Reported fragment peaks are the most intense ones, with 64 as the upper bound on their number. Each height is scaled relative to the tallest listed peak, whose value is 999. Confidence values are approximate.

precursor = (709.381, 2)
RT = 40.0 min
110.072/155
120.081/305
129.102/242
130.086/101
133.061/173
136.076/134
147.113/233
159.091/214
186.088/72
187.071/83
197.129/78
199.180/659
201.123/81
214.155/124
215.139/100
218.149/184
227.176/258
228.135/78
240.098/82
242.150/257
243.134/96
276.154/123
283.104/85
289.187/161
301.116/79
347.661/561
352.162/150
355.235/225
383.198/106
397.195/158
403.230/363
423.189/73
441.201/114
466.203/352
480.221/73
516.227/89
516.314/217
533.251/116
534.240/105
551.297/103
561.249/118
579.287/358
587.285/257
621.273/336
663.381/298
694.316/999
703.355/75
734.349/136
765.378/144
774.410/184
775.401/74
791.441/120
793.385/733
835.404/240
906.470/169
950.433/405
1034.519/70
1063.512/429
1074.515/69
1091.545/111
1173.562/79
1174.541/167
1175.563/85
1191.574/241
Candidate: ILQLDTLSEEEK 0.99
Mods: none
Theoretical neutral mass: 1416.7348 Da
Explained intensity: 33%
Bonds covered: 8 of 11
Peptide ends: one end was not made by the enzyme
Fragment assignments: 129.102 -> y1-H2O; 130.086 -> y1-NH3; 147.113 -> y1; 199.180 -> a2; 227.176 -> b2; 276.154 -> y2; 355.235 -> b3; 516.227 -> y4-H2O; 534.240 -> y4; 587.285 -> y10-H2O(2+); 621.273 -> y5; 835.404 -> y7; 950.433 -> y8; 1063.512 -> y9; 1173.562 -> y10-H2O; 1174.541 -> y10-NH3; 1191.574 -> y10

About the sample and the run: Protease for the digest: trypsin. Peptides were fragmented with HCD and the spectra were recorded on Q Exactive.